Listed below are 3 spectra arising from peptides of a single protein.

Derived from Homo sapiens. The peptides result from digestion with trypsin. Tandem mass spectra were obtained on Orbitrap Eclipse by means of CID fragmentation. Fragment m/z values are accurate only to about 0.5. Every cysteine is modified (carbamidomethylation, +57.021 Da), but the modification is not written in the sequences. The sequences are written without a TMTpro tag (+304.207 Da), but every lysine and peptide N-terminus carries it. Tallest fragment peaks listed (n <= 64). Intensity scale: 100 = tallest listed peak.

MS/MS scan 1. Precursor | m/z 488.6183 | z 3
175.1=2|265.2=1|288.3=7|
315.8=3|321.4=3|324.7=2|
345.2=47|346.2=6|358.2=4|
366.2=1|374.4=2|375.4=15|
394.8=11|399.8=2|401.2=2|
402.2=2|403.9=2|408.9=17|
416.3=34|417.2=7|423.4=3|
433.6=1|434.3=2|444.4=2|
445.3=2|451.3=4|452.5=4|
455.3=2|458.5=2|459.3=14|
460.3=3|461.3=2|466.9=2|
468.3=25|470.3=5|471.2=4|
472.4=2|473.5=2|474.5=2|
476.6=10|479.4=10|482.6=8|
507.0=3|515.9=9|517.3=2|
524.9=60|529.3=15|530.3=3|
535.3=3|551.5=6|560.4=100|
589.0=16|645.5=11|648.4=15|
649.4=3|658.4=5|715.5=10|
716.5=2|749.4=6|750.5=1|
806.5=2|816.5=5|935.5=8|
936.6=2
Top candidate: ETLTGELAGLR
Probability correct: 99%
Ions assigned:
175.1 → y1
288.3 → y2
345.2 → y3
358.2 → y7++
375.4 → b4++
394.8 → b5-H2O++
403.9 → b5++
408.9 → y8++
416.3 → y4
417.2 → y4 isotope
434.3 → b1
459.3 → b6-H2O++
468.3 → b6++
515.9 → y10++ or b7-H2O++
524.9 → b7++
529.3 → y5
530.3 → y5 isotope
535.3 → b2
560.4 → b8++
589.0 → b9++
645.5 → b10++
648.4 → b3
649.4 → b3 isotope
658.4 → y6
715.5 → y7
716.5 → y7 isotope
749.4 → b4
750.5 → b4 isotope
806.5 → b5
816.5 → y8
935.5 → b6
936.6 → b6 isotope

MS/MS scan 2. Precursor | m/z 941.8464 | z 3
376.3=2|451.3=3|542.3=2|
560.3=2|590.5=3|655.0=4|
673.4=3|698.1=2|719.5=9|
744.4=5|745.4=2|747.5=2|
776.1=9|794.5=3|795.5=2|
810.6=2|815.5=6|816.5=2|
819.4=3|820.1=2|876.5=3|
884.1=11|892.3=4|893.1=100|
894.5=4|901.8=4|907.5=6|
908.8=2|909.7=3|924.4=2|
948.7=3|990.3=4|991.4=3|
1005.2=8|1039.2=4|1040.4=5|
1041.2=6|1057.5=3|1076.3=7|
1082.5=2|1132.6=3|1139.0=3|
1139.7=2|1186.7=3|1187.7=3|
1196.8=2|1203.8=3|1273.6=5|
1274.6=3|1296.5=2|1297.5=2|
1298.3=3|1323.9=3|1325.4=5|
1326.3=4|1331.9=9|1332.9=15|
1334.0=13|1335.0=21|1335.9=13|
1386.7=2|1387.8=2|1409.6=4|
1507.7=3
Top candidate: LEAEKEELSEEIAALQQER
Probability correct: 99%
Ions assigned:
560.3 → y4
655.0 → b6++
673.4 → y5
719.5 → b7++ or a4
744.4 → y6
745.4 → y6 isotope
747.5 → b4
776.1 → b8++
815.5 → y7
816.5 → y7 isotope
819.4 → b9++
884.1 → b10++
948.7 → b11++
1005.2 → b12++
1039.2 → y15++
1057.5 → y9
1076.3 → b14++
1132.6 → b15++
1186.7 → y10
1187.7 → y10 isotope
1203.8 → y18++
1273.6 → y11
1274.6 → y11 isotope
1325.4 → b18++
1386.7 → y12
1387.8 → y12 isotope

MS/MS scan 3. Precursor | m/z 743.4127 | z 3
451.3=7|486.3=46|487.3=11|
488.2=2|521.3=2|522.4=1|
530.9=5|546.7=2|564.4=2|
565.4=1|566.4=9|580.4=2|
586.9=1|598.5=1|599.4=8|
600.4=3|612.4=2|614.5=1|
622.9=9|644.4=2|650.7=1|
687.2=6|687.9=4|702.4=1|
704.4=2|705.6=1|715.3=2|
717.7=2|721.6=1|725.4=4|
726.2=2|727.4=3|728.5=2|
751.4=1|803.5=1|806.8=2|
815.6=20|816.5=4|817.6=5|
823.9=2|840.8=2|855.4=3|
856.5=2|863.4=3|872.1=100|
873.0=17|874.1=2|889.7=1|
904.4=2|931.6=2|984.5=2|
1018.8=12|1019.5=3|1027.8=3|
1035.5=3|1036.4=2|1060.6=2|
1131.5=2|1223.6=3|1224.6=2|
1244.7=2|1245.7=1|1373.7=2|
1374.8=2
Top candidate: VAEQAQEALEQQLPTLR
Probability correct: 99%
Ions assigned:
486.3 → y4
487.3 → y4 isotope
566.4 → b8++
599.4 → y5
600.4 → y5 isotope
622.9 → b9++
715.3 → b4-NH3
727.4 → y6
815.6 → b12++
855.4 → y7
856.5 → y7 isotope
872.1 → b13++
984.5 → y8
1018.8 → b16-H2O++
1027.8 → b16++
1131.5 → b8
1244.7 → b9
1245.7 → b9 isotope
1373.7 → b10
1374.8 → b10 isotope

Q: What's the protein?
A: Rootletin (CROCC, Q5TZA2).